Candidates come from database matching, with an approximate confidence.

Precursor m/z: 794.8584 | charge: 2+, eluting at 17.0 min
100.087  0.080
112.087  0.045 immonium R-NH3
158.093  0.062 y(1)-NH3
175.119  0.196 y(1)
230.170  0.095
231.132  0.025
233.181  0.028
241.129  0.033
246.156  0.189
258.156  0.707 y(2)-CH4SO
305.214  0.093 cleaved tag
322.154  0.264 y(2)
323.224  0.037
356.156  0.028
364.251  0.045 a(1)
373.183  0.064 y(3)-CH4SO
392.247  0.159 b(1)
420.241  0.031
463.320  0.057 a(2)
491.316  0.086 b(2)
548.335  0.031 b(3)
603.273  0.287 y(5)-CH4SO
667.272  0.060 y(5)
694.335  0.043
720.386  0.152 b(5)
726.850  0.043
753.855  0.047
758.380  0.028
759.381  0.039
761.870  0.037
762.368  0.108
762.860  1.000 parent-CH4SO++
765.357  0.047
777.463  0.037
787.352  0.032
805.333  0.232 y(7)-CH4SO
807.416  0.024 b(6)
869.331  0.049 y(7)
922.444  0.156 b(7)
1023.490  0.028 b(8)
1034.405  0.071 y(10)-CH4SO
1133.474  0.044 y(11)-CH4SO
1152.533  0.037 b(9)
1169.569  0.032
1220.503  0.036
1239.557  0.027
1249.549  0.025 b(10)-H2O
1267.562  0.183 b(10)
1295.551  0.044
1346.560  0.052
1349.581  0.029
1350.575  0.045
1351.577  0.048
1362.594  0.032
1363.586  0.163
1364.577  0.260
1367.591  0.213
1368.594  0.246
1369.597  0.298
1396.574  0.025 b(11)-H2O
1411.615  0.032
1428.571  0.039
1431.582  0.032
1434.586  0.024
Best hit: [TMTpro]-SVGGDSDTEDM[Oxidation]R
Probability: 99%
Next best: none in contention
Formula: C55[13C]7H102N16[15N]2O28S; Precursor mass error: +1.0 ppm; Matched intensity: 61%; Backbone bonds with an ion: 10 of 11; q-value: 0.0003; Source protein: Protein TASOR (TASOR, Q9UK61); Location: 694-705; Taxon: Homo sapiens; Neutral mass: 1587.702 Da; Order taken from the database: G4-D5

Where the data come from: Recorded for this sample: organism: Homo sapiens; influenza A virus; strain: A549; material: cells; fraction: F14. For digestion, trypsin was used. Note that fragmentation was by HCD.